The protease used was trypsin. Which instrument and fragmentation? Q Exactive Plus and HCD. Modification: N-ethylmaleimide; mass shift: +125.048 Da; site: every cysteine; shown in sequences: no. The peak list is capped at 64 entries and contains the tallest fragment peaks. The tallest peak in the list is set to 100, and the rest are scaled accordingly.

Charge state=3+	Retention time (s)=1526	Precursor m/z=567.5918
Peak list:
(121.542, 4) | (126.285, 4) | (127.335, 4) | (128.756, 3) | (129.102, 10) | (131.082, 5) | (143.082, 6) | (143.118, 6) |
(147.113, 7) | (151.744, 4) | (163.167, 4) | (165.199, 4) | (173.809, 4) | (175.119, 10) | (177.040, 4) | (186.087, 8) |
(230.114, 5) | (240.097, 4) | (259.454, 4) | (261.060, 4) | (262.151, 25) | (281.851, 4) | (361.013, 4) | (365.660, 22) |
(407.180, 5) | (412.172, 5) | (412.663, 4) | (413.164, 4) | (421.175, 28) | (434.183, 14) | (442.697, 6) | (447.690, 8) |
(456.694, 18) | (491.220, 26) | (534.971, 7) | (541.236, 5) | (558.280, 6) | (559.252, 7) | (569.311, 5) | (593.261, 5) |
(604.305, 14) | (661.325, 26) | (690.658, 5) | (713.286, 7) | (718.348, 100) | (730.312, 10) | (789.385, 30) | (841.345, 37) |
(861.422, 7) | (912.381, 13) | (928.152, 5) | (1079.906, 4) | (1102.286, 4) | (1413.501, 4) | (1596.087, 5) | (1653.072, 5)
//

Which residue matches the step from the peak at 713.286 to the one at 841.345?
Here the gap is 128.059, a match for glutamine (Q) with its residue mass of 128.059.

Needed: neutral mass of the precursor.
First m/z − 1.00728, then × 3: 1699.754 Da.

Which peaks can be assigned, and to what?
131.082 -> a2; 143.082 -> internal AA; 175.119 -> y1; 186.087 -> internal GQ; 262.151 -> y2; 412.172 -> b9-18^2+; 412.663 -> b9-17^2+; 413.164 -> b9-17^2+ 13C; 421.175 -> b9^2+; 447.690 -> b10-18^2+; 456.694 -> b10^2+; 491.220 -> y4; 541.236 -> b6; 604.305 -> y5; 661.325 -> y6; 713.286 -> b8; 718.348 -> y7; 789.385 -> y8; 841.345 -> b9; 912.381 -> b10

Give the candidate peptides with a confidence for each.
ASSHSADGQAAGGINDSR, secure

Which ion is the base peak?
The peak at m/z 718.348 is assigned to y7, which represents the last 7 residues (GGINDSR), charge 1+.

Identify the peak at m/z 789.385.
The signal at m/z 789.385 corresponds to y8, namely the last 8 residues (AGGINDSR), charge 1+.